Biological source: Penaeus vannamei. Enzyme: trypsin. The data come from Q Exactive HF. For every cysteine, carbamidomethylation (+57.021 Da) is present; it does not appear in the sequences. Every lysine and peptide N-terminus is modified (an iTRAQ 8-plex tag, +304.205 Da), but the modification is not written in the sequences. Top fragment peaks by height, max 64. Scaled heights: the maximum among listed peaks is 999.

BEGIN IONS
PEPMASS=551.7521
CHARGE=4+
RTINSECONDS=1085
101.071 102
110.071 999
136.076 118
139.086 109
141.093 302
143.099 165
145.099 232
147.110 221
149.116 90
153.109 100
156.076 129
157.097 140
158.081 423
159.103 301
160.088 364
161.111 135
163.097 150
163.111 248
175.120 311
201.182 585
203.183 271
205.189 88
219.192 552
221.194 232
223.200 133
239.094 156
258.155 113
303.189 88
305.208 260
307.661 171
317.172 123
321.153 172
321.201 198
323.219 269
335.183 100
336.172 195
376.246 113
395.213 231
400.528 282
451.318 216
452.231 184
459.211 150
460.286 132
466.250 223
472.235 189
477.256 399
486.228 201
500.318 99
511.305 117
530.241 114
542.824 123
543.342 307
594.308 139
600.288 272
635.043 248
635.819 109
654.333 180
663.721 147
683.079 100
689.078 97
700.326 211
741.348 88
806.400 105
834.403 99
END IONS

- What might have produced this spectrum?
  GDHGYHLDAEM[+15.9949]QAHM[+15.9949]R (99%)

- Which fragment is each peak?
  * 101.071 = Q immonium
* 110.071 = H immonium
* 136.076 = Y immonium
* 175.120 = y(1)
* 258.155 = y(2)-CH4SO
* 305.208 = tag ion
* 307.661 = b(3)++
* 336.172 = b(4)++
* 395.213 = y(3)-CH4SO
* 400.528 = b(8)+++
* 459.211 = y(3)
* 466.250 = y(4)-CH4SO
* 477.256 = b(2)
* 486.228 = b(6)++
* 530.241 = y(4)
* 594.308 = y(5)-CH4SO
* 600.288 = b(8)++
* 700.326 = b(10)++
* 806.400 = a(5)
* 834.403 = b(5)

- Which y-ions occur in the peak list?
  y1, y3 and y4.

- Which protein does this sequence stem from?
  Endoplasmic reticulum transmembrane protein (C7M84_006418, A0A423TF23), residues 83 to 98.

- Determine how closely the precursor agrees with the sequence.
  Calculated m/z: 551.7533; error: -2.2 ppm.

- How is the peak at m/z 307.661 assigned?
  For m/z 307.661, the assignment is b(3)++: the first 3 residues (GDH), charge 2+.